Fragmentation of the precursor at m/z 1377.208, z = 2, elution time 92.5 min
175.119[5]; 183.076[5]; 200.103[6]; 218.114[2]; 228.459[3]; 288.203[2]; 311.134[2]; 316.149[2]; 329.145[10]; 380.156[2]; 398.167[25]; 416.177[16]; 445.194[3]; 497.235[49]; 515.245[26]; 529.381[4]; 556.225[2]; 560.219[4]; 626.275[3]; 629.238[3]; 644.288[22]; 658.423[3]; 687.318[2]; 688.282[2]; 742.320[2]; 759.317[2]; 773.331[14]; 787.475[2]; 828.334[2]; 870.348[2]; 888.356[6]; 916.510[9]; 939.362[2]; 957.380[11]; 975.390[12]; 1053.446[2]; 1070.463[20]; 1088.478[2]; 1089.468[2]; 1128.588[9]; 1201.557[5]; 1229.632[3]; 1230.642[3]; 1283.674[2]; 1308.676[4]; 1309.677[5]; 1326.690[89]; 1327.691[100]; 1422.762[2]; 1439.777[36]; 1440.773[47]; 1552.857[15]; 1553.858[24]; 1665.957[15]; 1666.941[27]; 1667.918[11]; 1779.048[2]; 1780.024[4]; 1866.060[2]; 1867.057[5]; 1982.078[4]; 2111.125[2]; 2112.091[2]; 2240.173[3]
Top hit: [Acetyl]-SAQSVEEDSILIIPTPDEEEKILR
Estimated probability: 0.99
Next best: none close
PTMs: acetylation on the N-terminus | Molecular formula: C119H197N29O45 | Calculated monoisotopic mass: 2752.4018 Da | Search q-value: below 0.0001 | Species: Homo sapiens | Measured neutral mass: 2752.401 Da | Residues whose order the peaks leave open: S1-Q3, P16-D17, K21-I22
Marked peaks:
y11 iso1 1327.69
y11 1326.69
b5-H2O 497.24
y12 iso1 1440.77
y12 1439.78
b5 515.25
b4-H2O 398.17
y13 iso1 1553.86
b6 644.29
b10-H2O 1070.46
b4 416.18
y13 1552.86
b7 773.33
b9 975.39
b9-H2O 957.38
b3 329.15
y9 1128.59
y7 916.51
b8 888.36
int(AQ) 200.10
b11 1201.56
y11-H2O iso1 1309.68
b2-H2O 183.08
y1 175.12
y4 529.38
y11-H2O 1308.68
y10 iso1 1230.64
b6-H2O 626.28
y5 658.42
y10 1229.63
int(SVEE) 445.19
b8-H2O 870.35
b10 1088.48
y16 1866.06
int(SVE) 316.15
y2 288.20
b3-H2O 311.13

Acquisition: This one is from Homo sapiens. Experimental condition: strain: HEK-293T; material: nuclear extract; extract: mNeonGreen-Trap immunoprecipitation. The protein sample was treated with trypsin for digestion. The measurements used Orbitrap Exploris 480 as the mass spectrometer and HCD for fragmentation.